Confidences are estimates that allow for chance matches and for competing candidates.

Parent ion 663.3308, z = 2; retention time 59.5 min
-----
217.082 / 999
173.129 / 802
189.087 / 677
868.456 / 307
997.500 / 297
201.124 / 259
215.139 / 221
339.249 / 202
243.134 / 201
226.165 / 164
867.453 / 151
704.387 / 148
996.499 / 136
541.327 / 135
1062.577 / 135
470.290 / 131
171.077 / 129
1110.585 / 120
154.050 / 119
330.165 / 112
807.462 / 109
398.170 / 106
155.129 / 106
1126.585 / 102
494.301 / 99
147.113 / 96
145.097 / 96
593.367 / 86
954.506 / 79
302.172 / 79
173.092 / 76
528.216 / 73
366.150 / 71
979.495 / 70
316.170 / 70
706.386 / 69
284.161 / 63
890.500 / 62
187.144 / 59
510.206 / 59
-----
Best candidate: SEIEYYAMLAK(+8.01) (secure)
Monoisotopic mass: 1324.6464 Da
Error: +0.5 ppm
Share of listed intensity explained: 52%
Cleavages seen: 9 of 10
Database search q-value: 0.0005
Source protein: Large ribosomal subunit protein eL30 (RPL30, P62888)
Location: 58-68
Taxon: Homo sapiens
Precursor neutral mass: 1324.647 Da
Fragment annotation: 217.082 = b2, 189.087 = a2, 215.139 = internal-EI-CO, 339.249 = y3, 243.134 = internal-EI, 226.165 = y2, 867.453 = y7, 704.387 = y6, 996.499 = y8, 541.327 = y5, 470.290 = y4, 330.165 = b3, 398.170 = internal-YYA, 155.129 = y1, 302.172 = a3, 366.150 = internal-YAM, 316.170 = internal-AML

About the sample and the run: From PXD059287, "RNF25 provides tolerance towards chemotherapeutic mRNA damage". The sample was prepared from Homo sapiens. The study asks how cells tolerate RNA damage caused by the chemotherapeutic nucleoside analogue azacytidine, and identifies RNF25 as a resistance factor and GCN1/GCN2 as mediators of the integrated stress response. Triple-SILAC-labelled HAP1 cells of different genotypes (control AAVS, RNF25, GCN1 or GCN2 knockout) were treated with cytidine or azacytidine for 4 hours. Labels were pooled, and ubiquitylome (diGly) and phosphoproteome enrichments were analysed. Sample details: strain: HAP1; material: cells; dose: 5 µM; time: 4 hours; extract: diGly (ubiquitin remnant) peptide enrichment. Proteins were cut into peptides with trypsin. Acquisition: HCD on Q Exactive Plus.